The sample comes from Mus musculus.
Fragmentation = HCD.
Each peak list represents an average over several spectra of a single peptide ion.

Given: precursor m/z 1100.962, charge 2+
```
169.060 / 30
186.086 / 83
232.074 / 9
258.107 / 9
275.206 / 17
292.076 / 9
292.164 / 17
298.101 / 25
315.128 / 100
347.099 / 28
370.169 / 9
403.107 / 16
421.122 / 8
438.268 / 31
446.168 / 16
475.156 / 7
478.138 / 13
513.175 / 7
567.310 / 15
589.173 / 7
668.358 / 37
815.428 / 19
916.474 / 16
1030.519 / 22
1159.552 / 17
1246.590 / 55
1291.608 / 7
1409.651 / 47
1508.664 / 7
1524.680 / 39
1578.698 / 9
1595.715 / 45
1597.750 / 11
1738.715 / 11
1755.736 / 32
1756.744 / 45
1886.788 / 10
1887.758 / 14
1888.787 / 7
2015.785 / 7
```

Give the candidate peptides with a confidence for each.
GQEMC(cam)ADYSENTFTEYKK
Reliability: secure, 99%

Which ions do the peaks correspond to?
b2-NH3 = 169.060, b2 = 186.086, int C(cam)A = 232.074, int QE = 258.107, y2 = 275.206, int MC(cam) = 292.076, int YK = 292.164, b3-NH3 = 298.101, b3 = 315.128, int C(cam)AD = 347.099, int EMC(cam)-H2O = 403.107, int EMC(cam) = 421.122, y3 = 438.268, b4 = 446.168, int MC(cam)AD = 478.138, y4 = 567.310, b5-NH3 = 589.173, y5 = 668.358, y6 = 815.428, y7 = 916.474, y8 = 1030.519, y9 = 1159.552, y10 = 1246.590, y11 = 1409.651, y12 = 1524.680, y13-NH3 = 1578.698, y13 = 1595.715, y14-NH3 = 1738.715, y14 = 1755.736, y14 13C = 1756.744, y15 = 1886.788